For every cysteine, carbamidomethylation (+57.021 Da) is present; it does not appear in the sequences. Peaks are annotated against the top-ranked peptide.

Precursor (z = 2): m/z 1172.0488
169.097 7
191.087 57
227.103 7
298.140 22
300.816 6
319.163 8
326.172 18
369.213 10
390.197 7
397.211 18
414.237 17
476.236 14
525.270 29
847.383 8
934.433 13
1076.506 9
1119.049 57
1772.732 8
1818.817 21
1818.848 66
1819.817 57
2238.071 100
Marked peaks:
y3: 319.163
y4: 390.197
y9: 847.383
y10: 934.433
y12: 1076.506
y21: 1818.817
b2: 169.097
b3: 298.140
b4: 397.211
b5: 525.270
a4: 369.213
internal PEV: 326.172
Proposed peptides:
* APEVQPSTGTGGANAASGGSQQAGDK (0.90)
Modified residues: none
Calculated mass: 2342.0735 Da
Precursor mass error: +4.1 ppm
Intensity explained: 30%
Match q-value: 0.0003
From protein: Thermophilic serine proteinase (SRIMR7_10645, A0ABY3Z292)
Protein positions: 314-339
Protein's organism: Streptomyces rimosus
Precursor neutral mass: 2342.083 Da

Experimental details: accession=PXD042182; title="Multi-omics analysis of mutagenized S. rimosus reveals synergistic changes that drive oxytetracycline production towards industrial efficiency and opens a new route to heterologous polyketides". Source organism: Streptomyces rimosus subsp. rimosus. Sample details: material: cells. Digestion was done with trypsin. Analysis was carried out on Q Exactive HF. Charge deconvolution was applied to those fragments whose charge was readable.